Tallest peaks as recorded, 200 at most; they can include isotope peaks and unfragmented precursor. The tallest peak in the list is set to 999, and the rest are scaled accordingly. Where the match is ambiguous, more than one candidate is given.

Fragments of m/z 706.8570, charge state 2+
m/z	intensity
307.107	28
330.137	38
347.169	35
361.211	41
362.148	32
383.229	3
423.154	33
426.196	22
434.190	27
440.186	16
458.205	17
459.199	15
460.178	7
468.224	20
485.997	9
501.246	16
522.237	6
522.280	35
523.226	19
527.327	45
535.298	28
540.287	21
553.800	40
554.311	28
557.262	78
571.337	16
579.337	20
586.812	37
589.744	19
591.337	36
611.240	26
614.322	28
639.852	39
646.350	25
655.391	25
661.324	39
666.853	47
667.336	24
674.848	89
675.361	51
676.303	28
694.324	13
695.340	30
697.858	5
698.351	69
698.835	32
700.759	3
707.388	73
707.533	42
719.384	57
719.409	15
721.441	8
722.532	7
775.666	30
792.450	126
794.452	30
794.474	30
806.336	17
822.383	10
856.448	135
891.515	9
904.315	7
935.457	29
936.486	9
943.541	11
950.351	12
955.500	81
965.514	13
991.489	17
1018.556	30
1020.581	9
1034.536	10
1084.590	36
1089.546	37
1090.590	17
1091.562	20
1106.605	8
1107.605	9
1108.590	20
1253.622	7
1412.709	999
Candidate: GNASQVHQLVGM(+15.99)R, firm, 99%
Formula: C57H97N21O19S
Theoretical neutral mass: 1411.6990 Da
Precursor mass error: +0.3 ppm
Share of listed intensity explained: 57%
Cleavages seen: 8 of 12
Protein: DNA-directed RNA polymerase subunit beta'' (rpoC2, Q3C1G9)
Position in protein: 142-154
Measured neutral mass: 1411.699 Da
Fragment assignments: 591.337 is y5; 719.384 is y6; 856.448 is y7; 955.500 is y8; 330.137 is b4; 458.205 is b5; 557.262 is b6; 694.324 is b7; 822.383 is b8; 935.457 is b9; 1034.536 is b10; 1091.562 is b11; 362.148 is y3-17; 527.327 is y5-64; 655.391 is y6-64; 792.450 is y7-64; 891.515 is y8-64; 1106.605 is y10-64; 440.186 is b5-18; 676.303 is b7-18; 697.858 is parent-18^2; 698.351 is parent-17^2; 1412.709 is parent; 1107.605 is y10-64 13C

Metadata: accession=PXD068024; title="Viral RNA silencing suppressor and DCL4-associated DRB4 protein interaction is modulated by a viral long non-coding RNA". This one is from Nicotiana benthamiana. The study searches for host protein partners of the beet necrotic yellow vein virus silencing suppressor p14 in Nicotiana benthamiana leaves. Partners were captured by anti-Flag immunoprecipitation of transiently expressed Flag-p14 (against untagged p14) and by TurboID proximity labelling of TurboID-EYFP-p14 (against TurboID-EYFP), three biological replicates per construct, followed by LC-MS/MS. Recorded for this sample: material: leaf; treatment: TurboID-EYFP-p14 (bait); extract: streptavidin enrichment of biotinylated proteins; dose: 200 µM biotin; time: 40 h post-infiltration plus 6 h biotin; method: timsTOF Pro 2, DDA. The proteins were cleaved with trypsin.